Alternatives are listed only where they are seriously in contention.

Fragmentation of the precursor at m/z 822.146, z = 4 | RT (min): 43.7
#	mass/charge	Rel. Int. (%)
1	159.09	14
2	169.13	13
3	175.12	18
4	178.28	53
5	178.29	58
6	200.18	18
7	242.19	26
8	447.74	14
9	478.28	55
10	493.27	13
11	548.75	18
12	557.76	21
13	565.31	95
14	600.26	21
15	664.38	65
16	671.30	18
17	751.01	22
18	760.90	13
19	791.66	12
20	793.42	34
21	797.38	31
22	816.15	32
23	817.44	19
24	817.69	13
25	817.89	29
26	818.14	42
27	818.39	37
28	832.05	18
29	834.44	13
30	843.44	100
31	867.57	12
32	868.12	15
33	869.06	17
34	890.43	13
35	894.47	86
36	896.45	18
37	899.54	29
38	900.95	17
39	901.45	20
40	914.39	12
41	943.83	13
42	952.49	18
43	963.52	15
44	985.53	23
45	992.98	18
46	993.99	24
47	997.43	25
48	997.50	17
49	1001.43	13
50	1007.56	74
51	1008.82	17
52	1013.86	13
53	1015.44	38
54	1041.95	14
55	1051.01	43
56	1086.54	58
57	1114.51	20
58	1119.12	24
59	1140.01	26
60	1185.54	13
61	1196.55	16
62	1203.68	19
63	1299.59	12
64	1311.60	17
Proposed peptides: unknown
Observed mass: 3284.555 Da

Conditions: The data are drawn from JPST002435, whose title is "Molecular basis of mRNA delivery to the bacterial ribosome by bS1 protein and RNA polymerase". The sample was prepared from Escherichia coli. Recorded for this sample: fraction: peptide SEC fraction 6. Digested with trypsin. Instrument: Orbitrap Fusion Lumos (fragmentation by HCD).